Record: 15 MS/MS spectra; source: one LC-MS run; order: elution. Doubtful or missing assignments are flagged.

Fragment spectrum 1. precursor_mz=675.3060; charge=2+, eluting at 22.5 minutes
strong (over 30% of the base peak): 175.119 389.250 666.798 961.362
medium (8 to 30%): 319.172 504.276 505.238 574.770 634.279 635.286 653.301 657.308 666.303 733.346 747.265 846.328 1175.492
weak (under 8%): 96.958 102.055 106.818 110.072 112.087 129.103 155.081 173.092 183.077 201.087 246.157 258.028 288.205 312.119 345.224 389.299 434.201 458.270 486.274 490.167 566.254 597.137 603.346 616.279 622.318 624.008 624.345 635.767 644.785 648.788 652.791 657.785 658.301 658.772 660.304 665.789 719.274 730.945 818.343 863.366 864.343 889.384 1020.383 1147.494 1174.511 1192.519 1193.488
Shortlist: {"SNHEEEVNTLR, carrying a sodium ion in place of a proton (+21.982 Da) at an undetermined site": "more likely than not"}
Precursor neutral mass: 1348.597 Da
Fragment assignments: 102.055 immonium E, 110.072 immonium H, 112.087 immonium R-NH3, 175.119 y1+, 288.205 y2+, 389.250 y3+, 486.274 y4-NH3+, 490.167 b4+, 566.254 y9-NH3++, 574.770 y9++, 666.303 p-H2O++, 666.798 p-NH3++, 961.362 b8+, 1147.494 a10+, 1175.492 b10+

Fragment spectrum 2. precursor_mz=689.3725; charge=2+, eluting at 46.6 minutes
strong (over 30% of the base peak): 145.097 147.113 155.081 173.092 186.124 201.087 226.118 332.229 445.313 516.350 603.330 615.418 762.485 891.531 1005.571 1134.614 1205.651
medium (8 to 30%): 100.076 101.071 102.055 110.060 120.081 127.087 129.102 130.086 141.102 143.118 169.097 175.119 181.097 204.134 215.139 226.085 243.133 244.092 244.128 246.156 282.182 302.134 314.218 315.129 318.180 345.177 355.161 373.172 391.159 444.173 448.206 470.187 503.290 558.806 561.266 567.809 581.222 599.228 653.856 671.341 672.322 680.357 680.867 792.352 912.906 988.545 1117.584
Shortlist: {"TAAENEFVALK(cam)K": "more likely than not"}
Precursor neutral mass: 1376.730 Da
Fragment assignments: 102.055 immonium E, 120.081 immonium F, 129.102 y1-H2O+, 130.086 y1-NH3+, 145.097 a2+, 147.113 y1+, 155.081 b2-H2O+, 173.092 b2+, 201.087 AE internal, 226.118 b3-H2O+, 244.092 EN internal, 244.128 b3+, 314.218 y2-H2O+, 315.129 AEN internal, 318.180 FVA internal, 332.229 y2+, 345.177 a4+, 355.161 b4-H2O+, 373.172 b4+, 391.159 NEF internal, 444.173 AENE internal, 445.313 y3+, 470.187 b5-NH3+, 503.290 y8++, 516.350 y4+, 558.806 y9-H2O++, 567.809 y9++, 599.228 b6-NH3+, 603.330 y10++, 615.418 y5+, 762.485 y6+, 891.531 y7+, 988.545 y8-NH3+, 1005.571 y8+, 1117.584 y9-NH3+, 1134.614 y9+, 1205.651 y10+

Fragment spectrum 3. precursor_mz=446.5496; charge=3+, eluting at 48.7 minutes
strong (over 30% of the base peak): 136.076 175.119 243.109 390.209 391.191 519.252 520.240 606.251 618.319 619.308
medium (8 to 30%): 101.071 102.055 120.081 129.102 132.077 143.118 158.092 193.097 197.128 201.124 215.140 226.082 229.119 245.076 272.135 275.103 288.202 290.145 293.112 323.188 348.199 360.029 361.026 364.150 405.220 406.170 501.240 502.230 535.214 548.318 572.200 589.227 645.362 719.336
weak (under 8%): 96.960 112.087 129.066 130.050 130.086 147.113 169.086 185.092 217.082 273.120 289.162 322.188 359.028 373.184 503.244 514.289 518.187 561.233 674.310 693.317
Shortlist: {"NQYEALVETN(deam)R": "about even"}
Precursor neutral mass: 1336.627 Da
Fragment assignments: 101.071 immonium Q, 102.055 immonium E, 112.087 immonium R-NH3, 136.076 immonium Y, 158.092 y1-NH3+, 175.119 y1+, 201.124 VE-CO internal, 217.082 TN(deam) internal, 226.082 b2-NH3+, 229.119 VE internal, 243.109 b2+, 272.135 y2-H2O+, 273.120 y2-NH3+, 275.103 YE-H2O internal, 290.145 y2+, 293.112 YE internal, 364.150 YEA internal, 373.184 y3-H2O+, 391.191 y3+, 406.170 b3+, 502.230 y4-H2O+, 518.187 b4-NH3+, 520.240 y4+, 535.214 b4+, 589.227 b5-NH3+, 606.251 b5+, 619.308 y5+, 719.336 b6+

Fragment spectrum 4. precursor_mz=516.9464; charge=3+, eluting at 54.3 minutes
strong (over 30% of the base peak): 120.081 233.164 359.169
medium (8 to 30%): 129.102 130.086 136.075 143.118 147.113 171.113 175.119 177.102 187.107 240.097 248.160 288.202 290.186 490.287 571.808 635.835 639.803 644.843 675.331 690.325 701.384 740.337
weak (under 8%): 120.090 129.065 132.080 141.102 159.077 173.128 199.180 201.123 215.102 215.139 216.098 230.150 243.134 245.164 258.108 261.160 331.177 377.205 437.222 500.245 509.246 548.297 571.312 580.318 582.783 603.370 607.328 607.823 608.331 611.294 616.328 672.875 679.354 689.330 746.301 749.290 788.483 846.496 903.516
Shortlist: {"FLEQQNK(cm)LLETK": "more likely than not"}
Precursor neutral mass: 1547.817 Da
Fragment assignments: 120.081 immonium F, 129.102 y1-H2O+, 130.086 y1-NH3+, 147.113 y1+, 215.139 LE-CO internal, 230.150 y2-H2O+, 233.164 a2+, 240.097 EQ-H2O internal, 243.134 LE internal, 248.160 y2+, 258.108 EQ internal, 261.160 b2+, 377.205 y3+, 490.287 y4+, 500.245 b4-H2O+, 571.312 y9-H2O++, 571.808 y9-NH3++, 580.318 y9++, 603.370 y5+, 635.835 y10-H2O++, 644.843 y10++, 701.384 y11++, 903.516 y7+

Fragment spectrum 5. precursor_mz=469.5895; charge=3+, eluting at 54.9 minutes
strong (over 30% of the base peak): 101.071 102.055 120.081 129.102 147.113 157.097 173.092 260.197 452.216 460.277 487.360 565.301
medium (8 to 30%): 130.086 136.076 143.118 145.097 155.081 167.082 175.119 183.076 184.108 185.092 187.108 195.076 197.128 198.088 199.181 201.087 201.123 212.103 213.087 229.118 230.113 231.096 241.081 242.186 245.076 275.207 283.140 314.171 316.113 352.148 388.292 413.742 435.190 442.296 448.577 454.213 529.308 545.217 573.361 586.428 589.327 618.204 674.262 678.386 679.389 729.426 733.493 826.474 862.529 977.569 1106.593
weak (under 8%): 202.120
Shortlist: {"(fo)-TTAENEFVVLKK": "about even", "TT(fo)AENEFVVLKK": "less likely", "T(fo)TAENEFVVLKK": "less likely"}
The doubt is over which residue is modified.
Precursor neutral mass: 1405.747 Da
Fragment assignments for the leading candidate: 102.055 a1+, 120.081 immonium F, 129.102 y1-H2O+, 130.086 y1-NH3+, 147.113 y1+, 213.087 b2-H2O+, 231.096 b2+, 275.207 y2+, 388.292 y3+, 487.360 y4+, 545.217 b5+, 586.428 y5+, 674.262 b6+, 733.493 y6+, 862.529 y7+

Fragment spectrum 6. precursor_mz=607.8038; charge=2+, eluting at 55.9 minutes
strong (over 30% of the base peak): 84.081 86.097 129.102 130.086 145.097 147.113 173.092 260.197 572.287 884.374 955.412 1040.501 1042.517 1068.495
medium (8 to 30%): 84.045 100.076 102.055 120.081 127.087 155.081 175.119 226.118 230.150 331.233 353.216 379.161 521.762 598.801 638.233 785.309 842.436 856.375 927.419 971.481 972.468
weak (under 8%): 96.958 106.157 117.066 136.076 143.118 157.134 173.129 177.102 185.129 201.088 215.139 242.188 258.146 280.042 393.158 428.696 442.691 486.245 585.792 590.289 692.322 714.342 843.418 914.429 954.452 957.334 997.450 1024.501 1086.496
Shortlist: {"TAAENEFVALK plus a sodium ion in place of a proton (+21.982 Da), site not determined": "highly likely"}
Protein match: Keratin, type II cytoskeletal 75 (KRT75, O95678)
Precursor neutral mass: 1213.593 Da
Fragment assignments: 84.045 immonium E-H2O, 84.081 immonium K-NH3, 86.097 immonium L/I, 102.055 immonium E, 120.081 immonium F, 129.102 y1-H2O+, 130.086 y1-NH3+, 145.097 a2+, 147.113 y1+, 155.081 b2-H2O+, 157.134 AL-CO internal, 173.092 b2+, 185.129 AL internal, 226.118 b3-H2O+, 242.188 y2-H2O+, 260.197 y2+, 331.233 y3+, 486.245 y8++, 521.762 y9++, 598.801 p-H2O++, 638.233 b6+, 785.309 b7+, 856.375 a8+, 884.374 b8+, 927.419 a9+, 954.452 y8-NH3+, 955.412 b9+, 971.481 y8+, 1024.501 y9-H2O+, 1040.501 a10+, 1042.517 y9+, 1068.495 b10+

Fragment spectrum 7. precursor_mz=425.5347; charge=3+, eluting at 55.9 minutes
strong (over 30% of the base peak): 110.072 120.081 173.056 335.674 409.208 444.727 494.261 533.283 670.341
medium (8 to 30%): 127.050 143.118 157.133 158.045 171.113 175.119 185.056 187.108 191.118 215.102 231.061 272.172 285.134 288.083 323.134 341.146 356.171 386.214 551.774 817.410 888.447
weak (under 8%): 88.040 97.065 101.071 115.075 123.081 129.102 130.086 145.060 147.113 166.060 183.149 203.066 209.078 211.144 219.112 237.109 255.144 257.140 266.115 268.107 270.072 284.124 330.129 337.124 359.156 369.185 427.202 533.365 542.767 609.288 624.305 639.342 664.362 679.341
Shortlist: {"GN(deam)DVAFHFNPR": "almost certain"}
Molecular formula: C57H79N17O17
Error: -1.3 ppm
Protein match: Galectin-3 (LGALS3, P17931)
Precursor neutral mass: 1273.582 Da
Fragment assignments: 88.040 immonium D, 110.072 immonium H, 120.081 immonium F, 143.118 VA-CO internal, 145.060 a2+, 171.113 VA internal, 173.056 b2+, 175.119 y1+, 187.108 DV-CO internal, 191.118 AF-CO internal, 203.066 N(deam)D-CO internal, 215.102 DV internal, 219.112 AF internal, 231.061 N(deam)D internal, 255.144 y2-NH3+, 257.140 FH-CO internal, 270.072 b3-H2O+, 272.172 y2+, 285.134 FH internal, 288.083 b3+, 330.129 N(deam)DV internal, 335.674 y5++, 356.171 AFH internal, 369.185 y3-NH3+, 386.214 y3+, 409.208 y6++, 444.727 y7++, 494.261 y8++, 533.283 y4+, 542.767 y9-H2O++, 551.774 y9++, 609.288 y10++, 670.341 y5+, 817.410 y6+, 888.447 y7+

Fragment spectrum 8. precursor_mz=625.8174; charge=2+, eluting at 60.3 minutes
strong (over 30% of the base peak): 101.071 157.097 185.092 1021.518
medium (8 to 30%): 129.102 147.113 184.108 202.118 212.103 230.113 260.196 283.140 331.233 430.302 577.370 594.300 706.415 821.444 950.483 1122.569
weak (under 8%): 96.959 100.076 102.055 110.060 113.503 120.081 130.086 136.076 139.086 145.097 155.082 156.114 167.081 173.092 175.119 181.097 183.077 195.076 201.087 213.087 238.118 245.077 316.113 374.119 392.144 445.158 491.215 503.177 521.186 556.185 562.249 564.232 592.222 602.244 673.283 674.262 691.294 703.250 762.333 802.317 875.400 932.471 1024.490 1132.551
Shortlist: {"KD(cam)GADFAKWR": "about even"}
Precursor neutral mass: 1249.620 Da
Fragment assignments: 120.081 immonium F, 175.119 y1+, 283.140 b2-H2O+, 673.283 b6-H2O+, 691.294 b6+, 762.333 b7+, 932.471 y8-H2O+, 950.483 y8+

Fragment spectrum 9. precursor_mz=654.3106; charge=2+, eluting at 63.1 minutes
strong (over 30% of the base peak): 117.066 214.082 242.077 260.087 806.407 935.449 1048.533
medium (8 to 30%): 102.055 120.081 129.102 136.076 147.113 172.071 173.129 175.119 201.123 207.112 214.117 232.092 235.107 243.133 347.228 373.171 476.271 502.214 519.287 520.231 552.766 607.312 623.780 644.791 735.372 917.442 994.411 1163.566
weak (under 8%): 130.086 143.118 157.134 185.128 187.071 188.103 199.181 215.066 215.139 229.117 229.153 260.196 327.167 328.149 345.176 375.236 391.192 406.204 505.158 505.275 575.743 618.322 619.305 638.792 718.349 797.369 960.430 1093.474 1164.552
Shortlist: {"(cam)-SDLEAQMESLK": "highly likely"}
Molecular formula: C53H90N14O22S
Error: -0.6 ppm
Protein match: Keratin, type I cuticular Ha3-II (KRT33B, Q14525)
Precursor neutral mass: 1306.607 Da
Fragment assignments: 102.055 immonium E, 117.066 a1+, 129.102 y1-H2O+, 130.086 y1-NH3+, 147.113 y1+, 173.129 SL-CO internal, 201.123 SL internal, 215.139 LE-CO internal, 229.117 DL internal, 232.092 a2+, 242.077 b2-H2O+, 243.133 LE internal, 260.087 b2+, 260.196 y2+, 345.176 a3+, 347.228 y3+, 373.171 b3+, 476.271 y4+, 502.214 b4+, 607.312 y5+, 718.349 y6-NH3+, 735.372 y6+, 806.407 y7+, 917.442 y8-H2O+, 935.449 y8+, 1048.533 y9+, 1163.566 y10+

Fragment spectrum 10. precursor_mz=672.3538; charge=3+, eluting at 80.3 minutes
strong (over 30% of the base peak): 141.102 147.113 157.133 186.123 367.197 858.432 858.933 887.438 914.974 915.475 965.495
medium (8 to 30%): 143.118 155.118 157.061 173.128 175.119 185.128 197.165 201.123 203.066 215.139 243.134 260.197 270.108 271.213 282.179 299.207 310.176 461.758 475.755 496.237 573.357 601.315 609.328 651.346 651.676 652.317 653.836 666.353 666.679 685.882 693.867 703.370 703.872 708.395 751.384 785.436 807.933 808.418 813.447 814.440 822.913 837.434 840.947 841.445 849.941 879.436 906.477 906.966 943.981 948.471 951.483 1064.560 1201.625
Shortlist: {"LASELNHVQEVLEGYK(cm)K": "less likely"}
Precursor neutral mass: 2014.040 Da
Fragment assignments: 147.113 y1+, 157.133 a2+, 185.128 b2+, 666.353 p-H2O+++, 666.679 p-NH3+++, 751.384 y12++, 807.933 y13++, 906.966 y15-H2O++, 951.483 y16++

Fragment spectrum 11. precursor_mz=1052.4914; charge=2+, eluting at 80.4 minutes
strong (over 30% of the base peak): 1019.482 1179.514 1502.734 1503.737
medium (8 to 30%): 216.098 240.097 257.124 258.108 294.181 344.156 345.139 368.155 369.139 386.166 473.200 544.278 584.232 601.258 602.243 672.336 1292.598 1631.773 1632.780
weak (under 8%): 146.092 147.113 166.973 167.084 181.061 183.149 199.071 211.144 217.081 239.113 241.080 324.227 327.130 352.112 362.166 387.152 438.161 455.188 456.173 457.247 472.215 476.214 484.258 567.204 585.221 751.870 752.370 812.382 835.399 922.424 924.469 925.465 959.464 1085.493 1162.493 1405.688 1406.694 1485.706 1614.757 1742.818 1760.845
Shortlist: {"SQQ(deam)QEPLLC(cam)PSYQSYFK": "about even", "SQQQ(deam)EPLLC(cam)PSYQSYFK": "about even", "SQ(deam)QQEPLLC(cam)PSYQSYFK": "less likely"}
The doubt is over which residue is modified.
Precursor neutral mass: 2102.968 Da
Fragment assignments for the leading candidate: 147.113 y1+, 183.149 PL-CO internal, 199.071 b2-NH3+, 211.144 PL internal, 216.098 b2+, 258.108 QQ(deam) internal, 294.181 y2+, 324.227 PLL internal, 327.130 b3-H2O+, 345.139 b3+, 369.139 Q(deam)QE-H2O internal, 386.166 QQ(deam)Q internal, 387.152 Q(deam)QE internal, 455.188 b4-H2O+, 456.173 b4-NH3+, 457.247 y3+, 473.200 b4+, 476.214 PSYQ internal, 484.258 PLLC(cam) internal, 544.278 y4+, 584.232 b5-H2O+, 585.221 b5-NH3+, 602.243 b5+, 672.336 y5+, 751.870 y12++, 752.370 y12++ iso1, 812.382 b7+, 835.399 y6+, 922.424 y7+, 925.465 b8+, 1019.482 y8+, 1085.493 b9+, 1162.493 y9-NH3+, 1179.514 y9+, 1292.598 y10+, 1405.688 y11+, 1406.694 y11+ iso1, 1485.706 y12-NH3+, 1502.734 y12+, 1503.737 y12+ iso1, 1614.757 y13-NH3+, 1631.773 y13+, 1632.780 y13+ iso1, 1742.818 y14-NH3+

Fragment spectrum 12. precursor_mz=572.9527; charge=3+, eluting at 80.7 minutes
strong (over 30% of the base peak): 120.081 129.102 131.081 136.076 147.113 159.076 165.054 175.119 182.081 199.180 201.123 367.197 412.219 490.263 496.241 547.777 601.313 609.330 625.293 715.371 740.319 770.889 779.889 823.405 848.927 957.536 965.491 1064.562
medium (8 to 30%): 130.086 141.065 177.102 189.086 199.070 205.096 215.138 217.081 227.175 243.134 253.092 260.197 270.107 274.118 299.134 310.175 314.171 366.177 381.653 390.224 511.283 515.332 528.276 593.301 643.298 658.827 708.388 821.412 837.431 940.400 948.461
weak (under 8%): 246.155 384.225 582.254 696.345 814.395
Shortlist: {"ASELDHVQEVLEGYK": "almost certain"}
Molecular formula: C75H117N19O27
Error: -0.2 ppm
Precursor neutral mass: 1715.836 Da
Fragment assignments: 129.102 y1-H2O+, 130.086 y1-NH3+, 131.081 a2+, 136.076 immonium Y, 141.065 b2-H2O+, 147.113 y1+, 159.076 b2+, 189.086 SE-CO internal, 199.070 SE-H2O internal, 215.138 EL-CO internal, 217.081 SE internal, 243.134 EL internal, 253.092 DH internal, 270.107 b3-H2O+, 310.175 y2+, 366.177 LDH internal, 367.197 y3+, 496.241 y4+, 601.313 y10++, 609.330 y5+, 658.827 y11++, 708.388 y6+, 715.371 y12++, 770.889 y13-H2O++, 779.889 y13++, 814.395 y14-H2O++, 823.405 y14++, 837.431 y7+, 948.461 y8-NH3+, 965.491 y8+, 1064.562 y9+

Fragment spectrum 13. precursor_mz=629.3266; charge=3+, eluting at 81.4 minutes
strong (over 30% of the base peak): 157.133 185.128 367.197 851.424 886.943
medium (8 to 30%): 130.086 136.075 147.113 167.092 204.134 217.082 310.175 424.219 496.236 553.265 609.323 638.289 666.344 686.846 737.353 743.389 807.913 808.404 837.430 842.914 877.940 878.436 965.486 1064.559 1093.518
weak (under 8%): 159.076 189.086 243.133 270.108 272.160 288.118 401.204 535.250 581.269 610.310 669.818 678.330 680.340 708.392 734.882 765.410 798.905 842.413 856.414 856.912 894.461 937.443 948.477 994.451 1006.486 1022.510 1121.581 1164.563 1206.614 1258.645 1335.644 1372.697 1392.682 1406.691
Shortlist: {"LASELNH(cam)VQEVLEGYK": "more likely than not"}
Precursor neutral mass: 1884.958 Da
Fragment assignments: 130.086 y1-NH3+, 136.075 immonium Y, 147.113 y1+, 157.133 a2+, 159.076 AS internal, 185.128 b2+, 189.086 SE-CO internal, 217.082 SE internal, 243.133 EL internal, 270.108 ASE-H2O internal, 272.160 b3+, 288.118 ASE internal, 310.175 y2+, 367.197 y3+, 401.204 b4+, 496.236 y4+, 609.323 y5+, 678.330 y11-NH3++, 686.846 y11++, 708.392 y6+, 743.389 y12++, 798.905 y13-H2O++, 807.913 y13++, 837.430 y7+, 842.413 y14-H2O++, 842.914 y14-NH3++, 851.424 y14++, 877.940 y15-H2O++, 878.436 y15-NH3++, 886.943 y15++, 965.486 y8+, 1064.559 y9+, 1258.645 y10+, 1372.697 y11+

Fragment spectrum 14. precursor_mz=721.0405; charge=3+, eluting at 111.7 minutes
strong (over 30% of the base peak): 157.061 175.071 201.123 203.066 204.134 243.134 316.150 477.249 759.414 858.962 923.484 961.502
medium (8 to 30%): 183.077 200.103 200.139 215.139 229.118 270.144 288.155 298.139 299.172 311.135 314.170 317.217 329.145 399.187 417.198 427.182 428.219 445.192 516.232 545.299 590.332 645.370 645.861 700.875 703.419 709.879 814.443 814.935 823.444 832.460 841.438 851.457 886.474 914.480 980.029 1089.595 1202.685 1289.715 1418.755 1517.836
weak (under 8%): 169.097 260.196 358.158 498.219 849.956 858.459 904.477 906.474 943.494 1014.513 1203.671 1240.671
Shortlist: no reliable match
Precursor neutral mass: 2160.100 Da

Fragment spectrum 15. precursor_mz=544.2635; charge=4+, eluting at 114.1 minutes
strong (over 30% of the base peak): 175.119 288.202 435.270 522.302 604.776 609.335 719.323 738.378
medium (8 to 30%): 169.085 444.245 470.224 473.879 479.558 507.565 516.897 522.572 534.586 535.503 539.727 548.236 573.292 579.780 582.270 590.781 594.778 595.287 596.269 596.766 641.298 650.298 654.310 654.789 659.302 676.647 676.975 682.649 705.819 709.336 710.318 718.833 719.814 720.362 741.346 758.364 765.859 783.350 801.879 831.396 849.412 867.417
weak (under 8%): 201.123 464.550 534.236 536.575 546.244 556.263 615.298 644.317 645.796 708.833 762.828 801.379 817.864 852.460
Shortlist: {"KSDLEANVEALVEESSFLR with a calcium ion in place of two protons (+37.947 Da) (unlocalised)": "highly likely"}
Protein match: Keratin, type II cuticular Hb5 (KRT85, P78386)
Precursor neutral mass: 2173.025 Da
Fragment assignments: 175.119 y1+, 288.202 y2+, 435.270 y3+, 444.245 b4+, 522.302 y4+, 539.727 b10-NH3++, 548.236 b10++, 556.263 b5-NH3+, 573.292 b5+, 596.269 b11-NH3++, 596.766 b11-NH3++ iso1, 604.776 b11++, 609.335 y5+, 644.317 b6+, 645.796 b12-NH3++, 650.298 y11-H2O++, 654.310 b12++, 659.302 y11++, 708.833 y12++, 710.318 b13-NH3++, 718.833 b13++, 720.362 y6-H2O+, 738.378 y6+, 741.346 b7-NH3+, 758.364 b7+, 765.859 y13++, 783.350 b14++, 801.379 y14++, 817.864 b15-H2O++, 849.412 y7-H2O+, 867.417 y7+

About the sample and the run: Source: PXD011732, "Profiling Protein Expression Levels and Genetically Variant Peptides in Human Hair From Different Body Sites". In terms of species, the sample is from Homo sapiens. For digestion, trypsin was used. Acquisition details: instrument Q Exactive, fragmentation HCD.